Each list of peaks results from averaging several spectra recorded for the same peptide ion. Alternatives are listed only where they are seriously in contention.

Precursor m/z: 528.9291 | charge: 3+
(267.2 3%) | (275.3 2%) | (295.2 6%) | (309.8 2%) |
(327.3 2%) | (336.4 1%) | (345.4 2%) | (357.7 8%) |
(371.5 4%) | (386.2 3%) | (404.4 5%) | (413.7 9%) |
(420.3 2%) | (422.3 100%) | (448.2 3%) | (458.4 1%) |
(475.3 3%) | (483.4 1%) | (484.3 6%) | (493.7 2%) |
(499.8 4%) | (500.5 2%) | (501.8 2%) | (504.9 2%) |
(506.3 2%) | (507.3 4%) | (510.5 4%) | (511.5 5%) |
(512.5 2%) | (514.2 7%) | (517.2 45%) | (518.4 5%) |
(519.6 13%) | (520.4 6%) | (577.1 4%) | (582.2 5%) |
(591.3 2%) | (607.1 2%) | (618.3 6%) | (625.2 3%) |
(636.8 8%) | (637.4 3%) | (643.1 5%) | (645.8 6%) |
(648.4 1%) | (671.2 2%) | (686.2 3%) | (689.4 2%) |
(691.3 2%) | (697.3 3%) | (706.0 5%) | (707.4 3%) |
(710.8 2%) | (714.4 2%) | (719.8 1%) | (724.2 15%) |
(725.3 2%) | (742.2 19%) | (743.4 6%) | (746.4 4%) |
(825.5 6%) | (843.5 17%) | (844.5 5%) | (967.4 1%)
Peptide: FFSASCVPGATIEQK
Confidence: 0.99
Molecular formula: C71H109N17O22S; Backbone bonds with an ion: 6 of 14; Protein: Ovotransferrin (P02789); Residues: 174-188
Fragment assignments:
mz,ion
422.3,y8++
517.2,y4
742.2,b7
843.5,y8
724.2,b7-H2O
413.7,y8-NH3++ or y8-H2O++
636.8,y13-H2O++
645.8,y13++
295.2,b2
618.3,y5
643.1,b6
844.5,y8 isotope
746.4,y7
625.2,b6-H2O
267.2,a2
386.2,y3-H2O
725.3,b7-H2O isotope

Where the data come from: The sample derives from Gallus gallus. Fragmentation type: CID. Fragment m/z values are accurate only to about 0.5.